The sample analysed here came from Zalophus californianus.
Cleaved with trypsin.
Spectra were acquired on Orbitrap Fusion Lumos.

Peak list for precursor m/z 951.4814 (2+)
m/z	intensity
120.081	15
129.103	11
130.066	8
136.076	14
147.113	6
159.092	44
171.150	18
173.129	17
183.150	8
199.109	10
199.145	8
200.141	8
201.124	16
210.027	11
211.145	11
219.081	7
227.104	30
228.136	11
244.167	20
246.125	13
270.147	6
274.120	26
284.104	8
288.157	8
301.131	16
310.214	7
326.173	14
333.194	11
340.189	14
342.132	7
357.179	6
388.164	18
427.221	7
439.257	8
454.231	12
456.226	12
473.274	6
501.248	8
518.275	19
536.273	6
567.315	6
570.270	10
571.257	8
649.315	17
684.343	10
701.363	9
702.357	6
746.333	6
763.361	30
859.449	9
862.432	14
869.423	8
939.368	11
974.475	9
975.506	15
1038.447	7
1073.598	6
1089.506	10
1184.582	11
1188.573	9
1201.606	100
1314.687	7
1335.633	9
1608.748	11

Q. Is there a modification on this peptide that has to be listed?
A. Nope.

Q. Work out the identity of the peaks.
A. 1201.606: y10, 159.092: immonium W, 227.104: int(PE), 763.361: y6, 274.120: int(SW), 518.275: y4, 388.164: int(SWN), 649.315: y5, 173.129: a2, 201.124: b2, 301.131: int(WN), 975.506: y8, 340.189: int(IPE), 862.432: y7, 246.125: int(SW-28), 456.226: b4-18, 454.231: int(NIPE), 1184.582: y10-17, 129.103: y1-18, 211.145: int(IP), 228.136: int(NI), 333.194: y2, 684.343: b6-17, 199.109: int(PE-28), 570.270: b5-18, 701.363: b6, 200.141: int(NI-28), 183.150: int(IP-28), 439.257: int(PELV), 501.248: y4-17, 288.157: b3, 571.257: b5-17, 1314.687: y11, 147.113: y1, 746.333: y6-17, 270.147: b3-18

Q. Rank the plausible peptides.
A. SLSWNIPELVNMGQWK (prob. 0.99)

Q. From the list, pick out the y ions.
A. y1, y2, y4, y5, y6, y7, y8, y10 and y11.

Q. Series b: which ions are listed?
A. b2, b3 and b6.